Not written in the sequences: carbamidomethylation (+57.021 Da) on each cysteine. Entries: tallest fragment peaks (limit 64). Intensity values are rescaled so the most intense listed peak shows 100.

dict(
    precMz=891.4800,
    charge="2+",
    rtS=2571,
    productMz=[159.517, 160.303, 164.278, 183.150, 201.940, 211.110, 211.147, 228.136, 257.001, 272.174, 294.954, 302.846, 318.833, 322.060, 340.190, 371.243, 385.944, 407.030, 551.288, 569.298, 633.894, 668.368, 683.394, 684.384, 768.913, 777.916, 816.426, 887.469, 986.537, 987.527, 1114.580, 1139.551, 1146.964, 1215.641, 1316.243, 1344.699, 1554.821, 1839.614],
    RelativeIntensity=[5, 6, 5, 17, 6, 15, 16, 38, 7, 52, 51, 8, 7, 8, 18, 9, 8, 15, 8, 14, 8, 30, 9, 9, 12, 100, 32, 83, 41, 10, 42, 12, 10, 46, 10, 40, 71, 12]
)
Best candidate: VQPLETQVASEASAVPR, probability 0.99
Formula: C76H128N22O27; Precursor error: +7.6 ppm; Intensity explained: 76%; Backbone bonds with an ion: 9 of 16; Protein: Transcription factor E4F1 (E4F1, Q66K89); Residues: 417-433; Organism: Homo sapiens; Observed mass: 1780.945 Da
Annotated peaks:
PL-CO internal: 183.15
b_2-NH3+: 211.11
PL internal: 211.15
b_2+: 228.14
y_2+: 272.17
PLE internal: 340.19
y_3+: 371.24
PLETQ internal: 569.30
b_6+: 668.37
y_15-H2O++: 768.91
y_15++: 777.92
y_8+: 816.43
y_9+: 887.47
y_10+: 986.54
y_11+: 1114.58
y_12+: 1215.64
y_13+: 1344.70
y_15+: 1554.82

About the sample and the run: The analysed material came from Homo sapiens. Fragmented using HCD.